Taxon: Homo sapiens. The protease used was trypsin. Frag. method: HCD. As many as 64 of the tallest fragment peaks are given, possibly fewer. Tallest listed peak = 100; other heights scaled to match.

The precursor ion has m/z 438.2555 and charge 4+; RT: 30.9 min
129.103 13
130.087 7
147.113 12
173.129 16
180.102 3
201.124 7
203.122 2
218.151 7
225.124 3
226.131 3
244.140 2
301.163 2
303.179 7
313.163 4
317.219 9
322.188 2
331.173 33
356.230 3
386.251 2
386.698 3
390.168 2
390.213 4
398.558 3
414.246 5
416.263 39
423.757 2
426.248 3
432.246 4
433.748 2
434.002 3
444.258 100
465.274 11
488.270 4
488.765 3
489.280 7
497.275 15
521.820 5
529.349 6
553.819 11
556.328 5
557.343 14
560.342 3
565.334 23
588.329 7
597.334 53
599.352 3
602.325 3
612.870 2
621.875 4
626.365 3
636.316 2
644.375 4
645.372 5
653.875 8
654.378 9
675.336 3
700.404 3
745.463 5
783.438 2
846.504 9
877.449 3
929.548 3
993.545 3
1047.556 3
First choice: RSSLLSLM(ox)TGKKDVAK 0.99
Mods: oxidation on M8; Formula: C74H136N22O24S; Calculated monoisotopic mass: 1748.9819 Da; Mass error: +6.3 ppm; Matched intensity: 84%; Bonds covered: 13 of 15; From protein: Rab11 family-interacting protein 1 (RAB11FIP1, Q6WKZ4); Position in protein: 433-448; Species: Homo sapiens; Order not shown by the fragments: R1-S2, G10-K11
Matched peaks: y1+ at 147.113, y2+ at 218.151, y3+ at 317.219, y4+ at 432.246, y5+ at 560.342, y7+ at 745.463, y8+ at 846.504, y8++ at 423.757, y9+ at 993.545, y9++ at 497.275, y10++ at 553.819, y11++ at 597.334, y11+++ at 398.558, y12++ at 653.875, b2+ at 244.140, b3+ at 331.173, b4+ at 444.258, b5+ at 557.343, b6+ at 644.375, y1-H2O+ at 129.103, y1-NH3+ at 130.087, y2-NH3+ at 201.124, y9-CH4SO+ at 929.548, y9-CH4SO++ at 465.274, y9-H2O++ at 488.270, y9-NH3++ at 488.765, y10-CH4SO++ at 521.820, y11-CH4SO++ at 565.334, y11-H2O++ at 588.329, y12-CH4SO++ at 621.875, b2-H2O+ at 226.131, b3-H2O+ at 313.163, b4-H2O+ at 426.248, b6-H2O+ at 626.365, a3+ at 303.179, a4+ at 416.263, a5+ at 529.349, prec-H2O++++ at 433.748, prec-NH3++++ at 434.002, y12++ iso1 at 654.378